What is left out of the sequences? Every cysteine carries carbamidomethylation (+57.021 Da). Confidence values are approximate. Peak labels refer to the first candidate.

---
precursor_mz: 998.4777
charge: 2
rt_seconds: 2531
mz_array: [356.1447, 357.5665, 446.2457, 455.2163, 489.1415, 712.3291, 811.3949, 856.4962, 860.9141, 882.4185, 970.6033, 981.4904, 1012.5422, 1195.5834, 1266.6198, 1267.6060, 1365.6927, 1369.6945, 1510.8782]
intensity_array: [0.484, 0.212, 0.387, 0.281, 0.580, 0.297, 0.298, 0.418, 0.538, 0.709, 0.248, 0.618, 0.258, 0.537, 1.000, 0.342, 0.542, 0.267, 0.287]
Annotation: y11 = 1266.6198, y7 = 882.4185, y8 = 981.4904, y12 = 1365.6927, y15^2+ = 860.9141, y10 = 1195.5834, internal PEE = 356.1447, b7-H2O = 712.3291, internal PEEV = 455.2163
Match: FGAPEEVADVVAFLCSER
How sure: 0.90
Close rivals: none
Modifications: only the fixed ones
Precursor error: +0.0 ppm
Backbone bonds with an ion: 6 of 17
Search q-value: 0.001
Protein: SDR family oxidoreductase (HNV28_05635, A0A7Y4IEY5)
Order not shown by the fragments: F1-A3, P4-E6, D9-V10, A12-R18

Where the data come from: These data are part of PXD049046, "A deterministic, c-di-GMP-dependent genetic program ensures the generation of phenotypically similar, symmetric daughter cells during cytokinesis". Sample source (organism): Myxococcus xanthus. Experimental condition: material: cells; treatment: biotin 100 µM and cephalexin 35 µg/ml; time: 4 h; medium: 1% CTT liquid medium; extract: streptavidin enrichment of biotinylated proteins, on-bead tryptic digest. The protease used was trypsin. Fragmentation was carried out by HCD, with Orbitrap Exploris 480 as the instrument.